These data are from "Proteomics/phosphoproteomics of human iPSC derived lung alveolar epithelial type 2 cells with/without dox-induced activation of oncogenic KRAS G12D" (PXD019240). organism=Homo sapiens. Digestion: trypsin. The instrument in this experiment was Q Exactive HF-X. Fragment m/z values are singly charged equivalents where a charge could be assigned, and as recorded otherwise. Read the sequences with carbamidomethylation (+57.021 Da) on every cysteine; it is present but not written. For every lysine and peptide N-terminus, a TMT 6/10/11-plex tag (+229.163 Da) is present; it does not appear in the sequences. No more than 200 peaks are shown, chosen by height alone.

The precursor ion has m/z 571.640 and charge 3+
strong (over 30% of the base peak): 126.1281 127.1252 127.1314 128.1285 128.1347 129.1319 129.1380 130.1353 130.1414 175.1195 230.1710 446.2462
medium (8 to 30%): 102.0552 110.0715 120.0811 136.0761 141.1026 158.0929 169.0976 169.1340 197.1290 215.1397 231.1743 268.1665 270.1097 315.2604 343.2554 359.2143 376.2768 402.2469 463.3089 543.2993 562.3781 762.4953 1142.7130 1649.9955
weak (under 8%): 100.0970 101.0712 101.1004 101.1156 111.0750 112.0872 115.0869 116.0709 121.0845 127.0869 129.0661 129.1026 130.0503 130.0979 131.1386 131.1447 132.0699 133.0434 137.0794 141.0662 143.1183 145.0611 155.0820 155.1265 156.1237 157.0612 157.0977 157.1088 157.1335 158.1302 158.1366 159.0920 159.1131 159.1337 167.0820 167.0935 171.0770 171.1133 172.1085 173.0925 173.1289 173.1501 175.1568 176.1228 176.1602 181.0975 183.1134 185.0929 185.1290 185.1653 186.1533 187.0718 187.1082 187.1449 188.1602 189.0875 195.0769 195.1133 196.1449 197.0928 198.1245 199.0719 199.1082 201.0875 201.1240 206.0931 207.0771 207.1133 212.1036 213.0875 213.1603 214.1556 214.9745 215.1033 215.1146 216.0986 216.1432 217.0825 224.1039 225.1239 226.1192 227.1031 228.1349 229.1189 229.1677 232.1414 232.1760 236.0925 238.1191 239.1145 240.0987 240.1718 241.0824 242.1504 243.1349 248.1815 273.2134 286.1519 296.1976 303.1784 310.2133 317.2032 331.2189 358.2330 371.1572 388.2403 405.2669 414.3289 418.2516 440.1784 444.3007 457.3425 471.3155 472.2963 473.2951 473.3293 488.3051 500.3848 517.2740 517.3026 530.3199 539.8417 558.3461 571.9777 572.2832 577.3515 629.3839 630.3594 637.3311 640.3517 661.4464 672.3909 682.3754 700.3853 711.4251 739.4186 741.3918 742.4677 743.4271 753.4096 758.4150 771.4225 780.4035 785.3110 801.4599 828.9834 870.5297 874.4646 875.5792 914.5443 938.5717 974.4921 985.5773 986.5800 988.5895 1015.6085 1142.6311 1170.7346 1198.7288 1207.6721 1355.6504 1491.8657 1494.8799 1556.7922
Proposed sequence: SEPPVSEQLDVAGR - 99%
Modifications: only the fixed ones
Elemental formula: C70[13C]4H122N19[15N]O26
Matched intensity: 62%
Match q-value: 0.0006
From protein: Phosphofurin acidic cluster sorting protein 1 (PACS1, Q6VY07)
Protein positions: 696-709
Taxon: Homo sapiens
Precursor neutral mass: 1711.898 Da
Order taken from the database: S6-E7
Annotated peaks: immonium Q at 101.07; immonium E at 102.06; immonium R-17 at 112.09; reporter at 126.13; reporter at 127.13; reporter at 127.13; reporter at 128.13; reporter at 128.13; reporter at 129.13; reporter at 129.14; reporter at 130.14; reporter at 130.14; reporter at 131.14; reporter at 131.14; y(1)-18 at 157.11; y(1)-17 at 158.09; y(1) at 175.12; y(1) M+1 at 176.12; y(2)-17 at 215.11; int VAG at 228.13; intact tag at 230.17; intact tag M+1 at 231.17; y(2) at 232.14; intact tag M+2 at 232.18; y(3)-17 at 286.15; y(3) at 303.18; b(1) at 317.20; y(4) at 402.25; a(2) at 418.25; b(2) at 446.25; y(5) at 517.27; b(3) at 543.30; y(6) at 630.36; b(4) at 640.35; a(5) at 711.43; b(5) at 739.42; y(7)-17 at 741.39; y(7) at 758.42; y(9) at 974.49